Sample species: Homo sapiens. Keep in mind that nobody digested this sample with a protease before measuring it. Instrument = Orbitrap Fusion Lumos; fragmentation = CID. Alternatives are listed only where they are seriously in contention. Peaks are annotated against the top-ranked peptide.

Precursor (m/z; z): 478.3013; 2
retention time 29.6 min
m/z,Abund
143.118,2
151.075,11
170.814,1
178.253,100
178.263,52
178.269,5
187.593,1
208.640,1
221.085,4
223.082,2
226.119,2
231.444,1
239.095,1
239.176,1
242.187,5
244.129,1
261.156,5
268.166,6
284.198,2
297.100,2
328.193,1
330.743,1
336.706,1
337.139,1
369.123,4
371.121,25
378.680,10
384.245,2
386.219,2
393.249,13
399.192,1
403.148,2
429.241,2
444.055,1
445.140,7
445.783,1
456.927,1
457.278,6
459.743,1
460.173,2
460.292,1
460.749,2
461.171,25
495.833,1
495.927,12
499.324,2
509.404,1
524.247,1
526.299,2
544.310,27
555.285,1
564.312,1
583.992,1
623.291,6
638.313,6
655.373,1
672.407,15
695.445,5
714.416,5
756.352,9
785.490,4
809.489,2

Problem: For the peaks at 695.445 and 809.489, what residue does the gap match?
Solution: Delta = 114.044; match: asparagine (N) (residue mass 114.043).

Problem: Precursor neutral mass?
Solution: (m/z − 1.00728) × 2 = 954.588 Da.

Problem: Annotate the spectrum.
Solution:
143.12  a2
244.13  y2-NH3
261.16  y2
284.20  b3
328.19  y6-NH3++
336.71  y6++
384.25  y7-H2O++
393.25  y7++
457.28  y4
499.32  b5
526.30  y5-H2O
544.31  y5
655.37  y6-NH3
672.41  y6
695.45  b7
785.49  y7
809.49  b8

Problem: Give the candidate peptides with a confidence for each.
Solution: {"GLLKSPVNK": "99%"}

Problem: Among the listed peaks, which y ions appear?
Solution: y2, y4, y5, y6 and y7.

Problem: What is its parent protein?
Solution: Astrotactin-2 (ASTN2, O75129), residues 426 to 434.

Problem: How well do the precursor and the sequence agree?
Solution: Taking 478.3004 as the calculated m/z, the error equals +1.9 ppm.